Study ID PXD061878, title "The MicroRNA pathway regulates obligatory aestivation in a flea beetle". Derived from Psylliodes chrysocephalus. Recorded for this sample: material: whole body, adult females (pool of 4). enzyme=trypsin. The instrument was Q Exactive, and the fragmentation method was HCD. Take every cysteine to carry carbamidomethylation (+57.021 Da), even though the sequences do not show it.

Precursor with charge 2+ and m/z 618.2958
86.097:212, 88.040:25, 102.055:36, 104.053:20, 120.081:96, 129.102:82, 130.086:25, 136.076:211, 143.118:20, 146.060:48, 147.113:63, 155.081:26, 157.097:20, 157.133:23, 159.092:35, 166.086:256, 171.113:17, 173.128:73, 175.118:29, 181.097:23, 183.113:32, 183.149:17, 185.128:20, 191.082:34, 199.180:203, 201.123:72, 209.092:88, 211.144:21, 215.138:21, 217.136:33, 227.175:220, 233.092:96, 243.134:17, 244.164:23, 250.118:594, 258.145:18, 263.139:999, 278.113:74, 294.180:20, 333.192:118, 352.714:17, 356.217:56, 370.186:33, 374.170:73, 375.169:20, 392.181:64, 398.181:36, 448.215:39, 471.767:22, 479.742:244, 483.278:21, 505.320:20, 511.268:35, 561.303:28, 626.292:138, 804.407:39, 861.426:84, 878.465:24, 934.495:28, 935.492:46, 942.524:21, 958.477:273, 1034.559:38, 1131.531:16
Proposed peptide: NYPGGWLDWK (prob. 0.99)
Mods: none
Chemical formula: C60H78N14O15
Matched intensity: 43%
Bonds covered: 7 of 9
Protein: Rhodanese domain-containing protein (PSYICH_LOCUS12468, A0A9P0D5L8)
Protein's organism: Psylliodes chrysocephalus
Assignments:
86.097:212 immonium L/I, 88.040:25 immonium D, 102.055:36 n/a, 104.053:20 n/a, 120.081:96 n/a, 129.102:82 y1-18, 130.086:25 y1-17, 136.076:211 immonium Y, 143.118:20 n/a, 146.060:48 n/a, 147.113:63 y1, 155.081:26 n/a, 157.097:20 n/a, 157.133:23 n/a, 159.092:35 immonium W, 166.086:256 n/a, 171.113:17 n/a, 173.128:73 n/a, 175.118:29 n/a, 181.097:23 n/a, 183.113:32 n/a, 183.149:17 n/a, 185.128:20 n/a, 191.082:34 n/a, 199.180:203 n/a, 201.123:72 n/a, 209.092:88 n/a, 211.144:21 n/a, 215.138:21 n/a, 217.136:33 n/a, 227.175:220 n/a, 233.092:96 n/a, 243.134:17 n/a, 244.164:23 n/a, 250.118:594 a2, 258.145:18 n/a, 263.139:999 n/a, 278.113:74 b2, 294.180:20 n/a, 333.192:118 y2, 352.714:17 n/a, 356.217:56 n/a, 370.186:33 n/a, 374.170:73 n/a, 375.169:20 b3, 392.181:64 n/a, 398.181:36 internal PGGW, 448.215:39 y3, 471.767:22 n/a, 479.742:244 y8(2+), 483.278:21 n/a, 505.320:20 n/a, 511.268:35 internal PGGWL, 561.303:28 y4, 626.292:138 internal PGGWLD, 804.407:39 y6, 861.426:84 y7, 878.465:24 n/a, 934.495:28 n/a, 935.492:46 n/a, 942.524:21 n/a, 958.477:273 y8, 1034.559:38 n/a, 1131.531:16 n/a